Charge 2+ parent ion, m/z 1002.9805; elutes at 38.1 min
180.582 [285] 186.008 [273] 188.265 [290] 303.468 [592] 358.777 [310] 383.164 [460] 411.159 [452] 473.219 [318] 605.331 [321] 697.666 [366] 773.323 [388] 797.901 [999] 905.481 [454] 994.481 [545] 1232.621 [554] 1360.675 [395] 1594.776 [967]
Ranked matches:
  GSEHPHQAQQPEVYELR	probable
Error: +0.7 ppm
Matched intensity: 65%
Backbone bonds with an ion: 4 of 16
Protein match: Large ribosomal subunit protein uL13 (rplM, A0ABM5M3W6)
Neutral mass: 2003.946 Da
Ions assigned: 905.481 y7 | 1232.621 y10 | 1360.675 y11 | 1594.776 y13 | 797.901 y13(2+) | 411.159 b4 | 773.323 b7 | 383.164 a4 | 994.481 precursor-NH3(2+)

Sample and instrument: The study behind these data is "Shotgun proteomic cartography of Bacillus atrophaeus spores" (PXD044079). Sample organism: Bacillus atrophaeus ATCC 9372. Sample details: strain: ATCC 9372; material: spores; extract: SDS-PAGE single band, trypsin digest. enzyme=trypsin. Tandem mass spectra were obtained on Q Exactive HF.